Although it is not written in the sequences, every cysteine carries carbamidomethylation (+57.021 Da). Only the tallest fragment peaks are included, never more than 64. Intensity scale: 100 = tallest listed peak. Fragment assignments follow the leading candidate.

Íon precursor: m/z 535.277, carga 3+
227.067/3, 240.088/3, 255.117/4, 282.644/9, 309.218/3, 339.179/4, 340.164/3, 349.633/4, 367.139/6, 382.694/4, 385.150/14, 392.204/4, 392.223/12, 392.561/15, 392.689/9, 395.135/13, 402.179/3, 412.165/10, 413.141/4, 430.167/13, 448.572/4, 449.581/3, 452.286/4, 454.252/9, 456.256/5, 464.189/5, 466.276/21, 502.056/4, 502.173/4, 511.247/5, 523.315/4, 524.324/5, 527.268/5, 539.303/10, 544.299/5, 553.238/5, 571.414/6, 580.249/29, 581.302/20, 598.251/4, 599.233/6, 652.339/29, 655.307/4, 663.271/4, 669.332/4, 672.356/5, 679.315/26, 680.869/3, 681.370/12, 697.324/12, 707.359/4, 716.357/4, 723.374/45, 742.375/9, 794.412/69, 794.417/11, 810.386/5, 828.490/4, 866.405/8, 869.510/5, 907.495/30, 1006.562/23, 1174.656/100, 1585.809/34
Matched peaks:
mz,ion
466.276,y3+
581.302,y4+
652.339,y5+
723.374,y6+
794.417,y7+
907.495,y8+
454.252,y8++
1006.562,y9+
539.303,y10++
1174.656,y11+
392.223,y11+++
680.869,y12++
430.167,b3+
697.324,b6+
282.644,y4-NH3++
672.356,y12-NH3++
227.067,b2-NH3+
413.141,b3-NH3+
580.249,b5-H2O+
679.315,b6-H2O+
402.179,a3+
669.332,a6+
452.286,internal PAVIA
392.561,y11+++ M+1
First choice: QDWPAVIAAADKYR
Probability correct: 99%
Modifications: none
Explained intensity: 58%
Cleavages seen: 10 of 13
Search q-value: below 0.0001
From protein: Tetratricopeptide TPR_2 repeat protein (Amuc_0544, B2UP12)
Residues: 921-934
Protein's organism: Akkermansia muciniphila
Observed mass: 1602.809 Da
Order not shown by the fragments: Q1-D2, K12-R14

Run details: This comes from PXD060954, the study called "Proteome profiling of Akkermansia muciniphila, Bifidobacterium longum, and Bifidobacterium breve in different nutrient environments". This one is from Akkermansia muciniphila ATCC BAA-835. Experimental condition: strain: ATCC BAA-835; treatment: monoculture; medium: BHI base medium; material: cell pellet; time: 24 h. The peptides come from proteins digested with trypsin. Measured on timsTOF Pro.